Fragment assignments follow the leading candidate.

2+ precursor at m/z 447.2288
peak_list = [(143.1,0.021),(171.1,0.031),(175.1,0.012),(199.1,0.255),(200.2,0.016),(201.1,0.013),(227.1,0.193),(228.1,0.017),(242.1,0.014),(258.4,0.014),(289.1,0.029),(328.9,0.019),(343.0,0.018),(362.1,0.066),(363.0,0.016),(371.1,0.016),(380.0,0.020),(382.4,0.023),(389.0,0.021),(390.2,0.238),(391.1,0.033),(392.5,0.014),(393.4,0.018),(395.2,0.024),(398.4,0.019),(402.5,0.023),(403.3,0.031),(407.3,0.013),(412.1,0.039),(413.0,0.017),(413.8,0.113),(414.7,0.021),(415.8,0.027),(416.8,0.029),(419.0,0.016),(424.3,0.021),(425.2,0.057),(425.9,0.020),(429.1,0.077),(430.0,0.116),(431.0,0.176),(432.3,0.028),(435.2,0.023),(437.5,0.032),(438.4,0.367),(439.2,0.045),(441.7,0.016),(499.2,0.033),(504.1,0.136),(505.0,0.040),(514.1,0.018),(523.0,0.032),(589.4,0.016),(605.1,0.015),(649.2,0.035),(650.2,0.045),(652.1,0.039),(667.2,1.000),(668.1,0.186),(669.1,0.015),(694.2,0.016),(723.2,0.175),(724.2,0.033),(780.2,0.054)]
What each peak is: 667.2 (y5) | 438.4 (prec-H2O²⁺) | 199.1 (a2) | 390.2 (y3 or b3) | 227.1 (b2) | 668.1 (y5 13C) | 504.1 (y4 or b4) | 362.1 (a3) | 780.2 (y6) | 650.2 (y5-NH3) | 649.2 (y5-H2O) | 289.1 (y2)
Likeliest peptide: LIM[Dioxidation]NTNR
How sure: 90%
Molecular formula: C35H64N12O13S | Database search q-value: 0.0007 | Observed mass: 892.443 Da | Order taken from the database: M3-T5, N6-R7

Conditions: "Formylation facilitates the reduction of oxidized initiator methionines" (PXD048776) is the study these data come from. Material from Escherichia coli was analysed. The sample: method: C18 nanoLC, Orbitrap Fusion Lumos, positive mode, DDA CID. For digestion, trypsin was used. The technique used to fragment the peptides was CID. Fragment m/z values are accurate only to about 0.5.